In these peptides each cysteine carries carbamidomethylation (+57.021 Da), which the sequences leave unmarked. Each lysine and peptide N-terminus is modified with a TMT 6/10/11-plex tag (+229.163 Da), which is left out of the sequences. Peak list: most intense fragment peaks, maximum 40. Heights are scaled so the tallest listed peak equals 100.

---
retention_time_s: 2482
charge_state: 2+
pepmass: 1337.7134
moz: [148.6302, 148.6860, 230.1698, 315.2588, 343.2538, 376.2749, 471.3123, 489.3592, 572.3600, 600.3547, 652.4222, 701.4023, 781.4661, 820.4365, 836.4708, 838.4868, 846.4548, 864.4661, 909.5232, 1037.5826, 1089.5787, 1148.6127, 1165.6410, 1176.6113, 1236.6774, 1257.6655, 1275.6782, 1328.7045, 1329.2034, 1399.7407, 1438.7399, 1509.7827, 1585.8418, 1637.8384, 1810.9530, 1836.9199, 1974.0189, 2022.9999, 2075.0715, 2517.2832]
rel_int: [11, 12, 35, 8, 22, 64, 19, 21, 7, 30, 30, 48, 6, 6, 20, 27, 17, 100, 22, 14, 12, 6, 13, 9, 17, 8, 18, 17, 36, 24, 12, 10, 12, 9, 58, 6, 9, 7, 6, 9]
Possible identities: {"LQETYPQSVYAQQAGEYIK": 0.99}
Modifications: only the fixed ones | Monoisotopic mass: 2673.4056 Da | Error: +2.5 ppm | Backbone bonds with an ion: 17 of 18 | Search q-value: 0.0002 | Source protein: Outer membrane protein assembly factor BamD (DQK91_06850, A0A6P1ZJD9) | Position in protein: 144-162 | Organism: Oceanidesulfovibrio marinus | Precursor neutral mass: 2673.412 Da | Residues the ladder does not order: P6-Q7
Annotation:
- 376.27: y1
- 489.36: y2
- 652.42: y3
- 781.47: y4
- 838.49: y5
- 909.52: y6
- 1037.58: y7
- 1165.64: y8
- 1236.68: y9
- 1399.74: y10
- 1585.84: y12
- 1810.95: y14
- 1974.02: y15
- 2075.07: y16
- 343.25: b1
- 471.31: b2
- 600.35: b3
- 701.40: b4
- 864.47: b5
- 1089.58: b7
- 1176.61: b8
- 1275.68: b9
- 1438.74: b10
- 1509.78: b11
- 1637.84: b12
- 1836.92: b14
- 2023.00: b16
- 1148.61: y8-NH3
- 846.45: b5-H2O
- 1257.67: b9-H2O
- 315.26: a1
- 572.36: a3
- 836.47: a5
- 1328.70: precursor-H2O(2+)
- 1329.20: precursor-NH3(2+)
- 230.17: tag ion

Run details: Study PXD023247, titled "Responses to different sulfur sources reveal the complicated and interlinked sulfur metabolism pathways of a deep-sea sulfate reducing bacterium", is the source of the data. Sample organism: Oceanidesulfovibrio marinus. Cells lysed by sonication in 8 M urea; reduced, alkylated, trypsin digested; TMT labelled, pooled; high-pH reverse-phase fractionation; nanoLC-MS/MS on Q Exactive Plus, NSI positive mode, data-dependent acquisition. Conditions of this sample: run type: fraction series; strain: CS1; material: cells. The proteins were cleaved with trypsin. Note that the data were acquired on Q Exactive Plus with HCD fragmentation.